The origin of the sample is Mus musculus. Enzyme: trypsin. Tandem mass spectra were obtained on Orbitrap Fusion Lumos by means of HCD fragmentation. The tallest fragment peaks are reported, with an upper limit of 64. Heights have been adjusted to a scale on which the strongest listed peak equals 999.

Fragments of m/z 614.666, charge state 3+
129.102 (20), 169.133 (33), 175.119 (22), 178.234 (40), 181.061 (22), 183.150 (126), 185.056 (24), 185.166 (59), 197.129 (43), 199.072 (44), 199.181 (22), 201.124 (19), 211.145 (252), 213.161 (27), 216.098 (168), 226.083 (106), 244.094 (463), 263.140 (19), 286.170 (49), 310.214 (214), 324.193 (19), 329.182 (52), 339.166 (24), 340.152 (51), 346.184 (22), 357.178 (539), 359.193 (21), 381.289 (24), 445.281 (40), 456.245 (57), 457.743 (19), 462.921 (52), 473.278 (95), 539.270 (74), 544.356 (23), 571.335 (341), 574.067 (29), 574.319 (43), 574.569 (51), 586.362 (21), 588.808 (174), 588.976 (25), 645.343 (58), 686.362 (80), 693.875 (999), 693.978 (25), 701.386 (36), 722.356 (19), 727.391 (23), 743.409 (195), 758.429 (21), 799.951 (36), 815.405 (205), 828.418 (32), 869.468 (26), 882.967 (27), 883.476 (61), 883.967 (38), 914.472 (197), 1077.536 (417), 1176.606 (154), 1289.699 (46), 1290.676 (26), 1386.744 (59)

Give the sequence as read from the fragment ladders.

For the precursor at m/z 614.666 in charge state 3+, the neutral mass is 1840.976 Da.

For the y series, read from the C-terminus and start from water plus a proton (19.018):
y1 175.119: +156.101 = R
y3 346.184: +171.065 = tentatively G + N, order unknown
y5 571.335: +225.151 = tentatively K + P, order unknown
y6 686.362: +115.027 = D
y7 815.405: +129.043 = E
y8 914.472: +99.067 = V
y9 1077.536: +163.064 = Y
y10 1176.606: +99.070 = V
y11 1289.699: +113.093 = L/I
y12 1386.744: +97.045 = P
Whole peptide (MH+) minus the last y ion: 455.24 = an unresolved gap

Reading from the N-terminal end, the b series starts at a proton (1.007):
b2 244.094: +243.087 = tentatively D + Q, or E + N, or G + W, order unknown
b3 357.178: +113.084 = L/I
b4 456.245: +99.067 = V

That gives <243.087>LVPLVYVED<225.151><171.065>R; these steps do not settle the rest. I and L are not distinguished.

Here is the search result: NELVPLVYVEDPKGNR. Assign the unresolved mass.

243.087: NE, 243.086 by calculation
225.151: PK, 225.148 by calculation
171.065: GN, 171.064 by calculation
Calculated mass 1840.968 Da; observed 1840.976 Da.

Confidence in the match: 0.99
Assigned peaks:
m/z 169.133: internal VP-CO
m/z 175.119: y1
m/z 183.150: internal PL-CO
m/z 185.166: internal LV-CO
m/z 197.129: internal VP
m/z 211.145: internal PL
m/z 213.161: internal LV
m/z 216.098: a2
m/z 226.083: b2-H2O
m/z 244.094: b2
m/z 263.140: internal VY
m/z 286.170: y5^2
m/z 310.214: internal LVP
m/z 329.182: a3
m/z 339.166: b3-H2O
m/z 340.152: b3-NH3
m/z 346.184: y3
m/z 357.178: b3
m/z 456.245: b4
m/z 457.743: y8^2
m/z 473.278: internal PLVY
m/z 539.270: y9^2
m/z 571.335: y5
m/z 588.808: y10^2
m/z 645.343: y11^2
m/z 686.362: y6
m/z 693.875: y12^2
m/z 701.386: internal PLVYVE
m/z 743.409: y13^2
m/z 799.951: y14^2
m/z 815.405: y7
m/z 914.472: y8
m/z 1077.536: y9
m/z 1176.606: y10
m/z 1289.699: y11
m/z 1386.744: y12